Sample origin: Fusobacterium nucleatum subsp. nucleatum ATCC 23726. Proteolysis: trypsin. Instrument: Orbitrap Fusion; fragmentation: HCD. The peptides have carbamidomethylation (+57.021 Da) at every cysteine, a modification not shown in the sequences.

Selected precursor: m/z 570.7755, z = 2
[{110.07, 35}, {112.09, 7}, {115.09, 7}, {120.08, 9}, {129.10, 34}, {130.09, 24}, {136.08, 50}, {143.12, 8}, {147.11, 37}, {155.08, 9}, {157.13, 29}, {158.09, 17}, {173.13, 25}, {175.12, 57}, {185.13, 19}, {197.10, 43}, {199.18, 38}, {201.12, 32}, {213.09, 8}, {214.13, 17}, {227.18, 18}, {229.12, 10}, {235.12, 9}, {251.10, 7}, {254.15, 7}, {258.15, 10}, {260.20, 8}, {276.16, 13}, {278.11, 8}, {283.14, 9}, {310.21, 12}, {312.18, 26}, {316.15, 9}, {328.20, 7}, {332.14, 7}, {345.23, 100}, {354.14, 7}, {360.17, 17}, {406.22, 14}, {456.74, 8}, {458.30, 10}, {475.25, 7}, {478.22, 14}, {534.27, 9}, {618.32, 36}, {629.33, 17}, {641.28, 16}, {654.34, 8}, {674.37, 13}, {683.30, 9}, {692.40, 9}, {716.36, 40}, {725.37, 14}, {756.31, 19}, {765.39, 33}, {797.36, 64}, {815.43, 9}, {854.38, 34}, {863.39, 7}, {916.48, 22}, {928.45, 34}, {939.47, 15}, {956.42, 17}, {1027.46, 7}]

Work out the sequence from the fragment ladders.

The precursor is at m/z 570.7755, its charge is 2+, and its neutral mass is 1139.536 Da.

y ions: C-terminus first, starting mass water plus a proton (19.018):
y1 147.11: +128.09 = K
y2 276.16: +129.05 = E
y4 478.22: +202.06 = a gap that fits A + M, or D + S (order open)
y5 641.28: +163.06 = Y
y6 756.31: +115.03 = D
y8 956.42: +200.11 = a gap that fits L/I + S, or T + V (order open)
y9 1027.46: +71.04 = A
From the last y ion to the whole peptide (MH+): 113.08 = L/I

Result: LA<200.11>DY<202.06>EK, incomplete where a mass is shown. L = Leu or Ile.

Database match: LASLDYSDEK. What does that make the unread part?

SL accounts for the 200.11 gap (calc. 200.116).
SD accounts for the 202.06 gap (calc. 202.059).
The whole peptide comes to 1139.535 Da, against 1139.536 measured.

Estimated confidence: 99%
Marked peaks: 129.10 y_1-H2O; 130.09 y_1-NH3; 136.08 immonium Y; 147.11 y_1; 157.13 a_2; 185.13 b_2; 254.15 b_3-H2O; 258.15 y_2-H2O; 276.16 y_2; 316.15 int. SLD; 478.22 y_4; 641.28 y_5; 756.31 y_6; 956.42 y_8; 1027.46 y_9
Probable second peptide in the scan: GRYFGTDGIR/2 at m/z 571.29, with 175.12 y_1; 214.13 b_2; 345.23 y_3; 618.32 y_6; 765.39 y_7; 797.36 b_7; 854.38 b_8; 928.45 y_8